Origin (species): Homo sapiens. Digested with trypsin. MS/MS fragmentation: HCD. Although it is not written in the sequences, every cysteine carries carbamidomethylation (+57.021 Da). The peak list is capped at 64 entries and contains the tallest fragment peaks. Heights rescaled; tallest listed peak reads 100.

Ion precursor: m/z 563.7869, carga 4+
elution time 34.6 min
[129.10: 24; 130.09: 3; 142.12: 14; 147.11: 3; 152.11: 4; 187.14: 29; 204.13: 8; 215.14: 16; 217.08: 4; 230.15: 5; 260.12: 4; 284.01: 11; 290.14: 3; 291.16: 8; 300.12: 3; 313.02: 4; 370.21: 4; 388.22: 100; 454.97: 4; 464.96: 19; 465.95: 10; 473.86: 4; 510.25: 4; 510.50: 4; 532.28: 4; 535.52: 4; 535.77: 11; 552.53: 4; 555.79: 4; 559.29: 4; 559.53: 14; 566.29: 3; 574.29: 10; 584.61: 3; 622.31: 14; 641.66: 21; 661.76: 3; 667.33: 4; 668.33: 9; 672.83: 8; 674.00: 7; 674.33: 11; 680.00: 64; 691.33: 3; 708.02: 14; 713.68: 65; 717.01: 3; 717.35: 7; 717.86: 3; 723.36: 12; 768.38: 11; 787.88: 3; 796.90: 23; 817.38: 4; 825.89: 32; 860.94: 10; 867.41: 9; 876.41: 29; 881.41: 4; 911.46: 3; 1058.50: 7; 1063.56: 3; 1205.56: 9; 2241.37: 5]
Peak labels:
  147.11 y1 +K
  204.13 y2 +G
  291.16 y3 +S
  388.22 y4 +P
  1063.56 y9
  532.28 y9^2
  672.83 y12^2 +GSH
  723.36 y13^2 +T
  796.90 y14^2 +F
  860.94 y15^2 +K
  574.29 y15^3
  911.46 y16^2 +T
  641.66 y17^3 +T
  680.00 y18^3 +D
  510.25 y18^4
  713.68 y19^3 +T
  535.52 y19^4
  215.14 b2 +LT
  622.31 b16^3
  129.10 y1-18
  130.09 y1-17
  370.21 y4-18
  787.88 y14-18^2
  187.14 a2
  559.29 precursor-18^4
  559.53 precursor-17^4
  217.08 int(TD)
  230.15 int(TK)
  300.12 int(DPS)
  510.50 y18^4 13C
Best candidate: LTDTTKFTGSHKERFDPSGK (confidence 0.99)
Mods: none
Chemical formula: C98H154N28O33
Calculated mass: 2251.1233 Da
Mass error: -2.1 ppm
Bonds covered: 13 of 19
Protein match: Tubulin polymerization-promoting protein (TPPP, O94811)
Protein positions: 166-185
Observed mass: 2251.118 Da
Residues the ladder does not order: G9-H11, K12-D16